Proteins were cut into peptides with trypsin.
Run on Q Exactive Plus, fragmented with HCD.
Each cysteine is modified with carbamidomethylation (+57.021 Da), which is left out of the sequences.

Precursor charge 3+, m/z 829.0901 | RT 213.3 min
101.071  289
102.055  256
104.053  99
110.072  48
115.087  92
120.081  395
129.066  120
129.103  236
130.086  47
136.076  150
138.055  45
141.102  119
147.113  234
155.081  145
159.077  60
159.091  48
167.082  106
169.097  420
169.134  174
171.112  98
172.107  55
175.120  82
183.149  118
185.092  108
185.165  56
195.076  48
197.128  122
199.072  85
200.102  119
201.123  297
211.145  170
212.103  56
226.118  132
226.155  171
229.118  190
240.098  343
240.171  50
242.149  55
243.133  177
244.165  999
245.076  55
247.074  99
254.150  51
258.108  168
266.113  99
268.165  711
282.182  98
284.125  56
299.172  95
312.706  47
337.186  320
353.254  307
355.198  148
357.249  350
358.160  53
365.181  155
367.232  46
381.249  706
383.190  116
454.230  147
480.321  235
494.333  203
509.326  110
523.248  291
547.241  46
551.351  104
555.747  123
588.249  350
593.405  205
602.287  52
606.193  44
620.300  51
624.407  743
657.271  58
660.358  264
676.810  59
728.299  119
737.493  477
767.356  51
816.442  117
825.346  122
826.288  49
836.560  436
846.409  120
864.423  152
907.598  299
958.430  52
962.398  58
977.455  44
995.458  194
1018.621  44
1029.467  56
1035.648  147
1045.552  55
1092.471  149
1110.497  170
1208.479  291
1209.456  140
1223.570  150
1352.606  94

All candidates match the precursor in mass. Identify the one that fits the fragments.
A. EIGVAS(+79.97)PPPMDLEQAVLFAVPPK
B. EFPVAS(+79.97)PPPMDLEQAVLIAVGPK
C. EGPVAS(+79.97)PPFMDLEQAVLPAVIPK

C, that is, EGPVAS(+79.97)PPFMDLEQAVLPAVIPK. Totals of matched b and y ions: 4 for A, 2 for B and 14 for C.

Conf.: 99%
Peaks accounted for:
- 101.071: imm Q
- 102.055: a1
- 104.053: imm M
- 120.081: imm F
- 129.103: y1-H2O
- 130.086: y1-NH3
- 147.113: y1
- 159.077: a2
- 226.155: y2-H2O
- 244.165: y2
- 254.150: internal GPV
- 266.113: b3-H2O
- 268.165: internal PVA
- 282.182: internal LPA
- 284.125: b3
- 299.172: internal QAV
- 312.706: y6^2
- 355.198: a4
- 357.249: y3
- 358.160: internal DLE
- 365.181: b4-H2O
- 381.249: internal AVLP
- 383.190: b4
- 454.230: b5
- 523.248: b6-H3PO4
- 588.249: internal PPFMD
- 620.300: b7-H3PO4
- 624.407: y6
- 737.493: y7
- 836.560: y8
- 864.423: b9-H3PO4
- 907.598: y9
- 962.398: b9
- 995.458: b10-H3PO4
- 1018.621: y10-NH3
- 1035.648: y10
- 1110.497: b11-H3PO4
- 1208.479: b11
- 1223.570: b12-H3PO4
- 1352.606: b13-H3PO4